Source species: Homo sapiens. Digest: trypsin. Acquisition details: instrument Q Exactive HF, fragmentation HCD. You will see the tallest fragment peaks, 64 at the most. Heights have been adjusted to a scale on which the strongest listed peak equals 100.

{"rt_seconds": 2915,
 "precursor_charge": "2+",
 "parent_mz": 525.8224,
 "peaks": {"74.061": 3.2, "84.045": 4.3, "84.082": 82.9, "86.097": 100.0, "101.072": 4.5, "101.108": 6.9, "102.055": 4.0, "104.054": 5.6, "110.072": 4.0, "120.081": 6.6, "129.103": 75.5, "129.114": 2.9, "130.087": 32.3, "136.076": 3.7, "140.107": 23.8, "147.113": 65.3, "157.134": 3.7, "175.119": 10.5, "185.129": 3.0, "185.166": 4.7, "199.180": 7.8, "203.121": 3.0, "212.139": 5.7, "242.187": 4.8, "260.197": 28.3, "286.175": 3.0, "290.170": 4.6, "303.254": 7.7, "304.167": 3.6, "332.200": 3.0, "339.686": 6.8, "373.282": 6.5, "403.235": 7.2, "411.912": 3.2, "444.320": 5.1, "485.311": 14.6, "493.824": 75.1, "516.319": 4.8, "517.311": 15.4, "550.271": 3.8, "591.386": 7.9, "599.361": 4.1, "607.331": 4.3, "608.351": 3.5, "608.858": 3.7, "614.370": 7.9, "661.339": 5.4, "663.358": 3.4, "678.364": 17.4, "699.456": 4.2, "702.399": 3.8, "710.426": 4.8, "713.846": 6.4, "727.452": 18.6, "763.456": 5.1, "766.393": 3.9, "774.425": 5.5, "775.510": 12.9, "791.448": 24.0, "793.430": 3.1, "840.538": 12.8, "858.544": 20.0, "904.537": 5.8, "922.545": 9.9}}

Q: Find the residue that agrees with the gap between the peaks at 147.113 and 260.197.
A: That is a gap of 113.084, so it matches leucine or isoleucine (L/I) (residue mass 113.084).

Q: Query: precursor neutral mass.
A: (m/z − 1.00728) × 2 = 1049.630 Da.

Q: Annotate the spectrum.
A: 147.113 = y1; 260.197 = y2; 373.282 = y3; 444.320 = y4; 591.386 = y5; 775.510 = y6; 922.545 = y7; 607.331 = b4; 304.167 = b4(2+); 678.364 = b5; 339.686 = b5(2+); 791.448 = b6; 904.537 = b7; 129.103 = y1-H2O; 130.087 = y1-NH3; 242.187 = y2-H2O; 858.544 = y7-CH4SO; 212.139 = b2-CH4SO; 614.370 = b5-CH4SO; 661.339 = b5-NH3; 727.452 = b6-CH4SO; 774.425 = b6-NH3; 840.538 = b7-CH4SO; 101.108 = a1; 763.456 = a6; 493.824 = precursor-CH4SO(2+); 517.311 = precursor-NH3(2+); 157.134 = internal-AL-CO; 185.129 = internal-AL; 332.200 = internal-K[Propionyl]F; 403.235 = internal-K[Propionyl]FA; 516.319 = internal-K[Propionyl]FAL; 550.271 = internal-M[Oxidation]K[Propionyl]FA; 84.082 = immonium K-NH3; 86.097 = immonium L/I; 104.054 = immonium M; 120.081 = immonium F

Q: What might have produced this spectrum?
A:
  KM[Oxidation]K[Propionyl]FALLK	90%

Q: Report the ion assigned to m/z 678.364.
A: Ion b5 is the peak at m/z 678.364: the first 5 residues (KMKFA), charge 1+.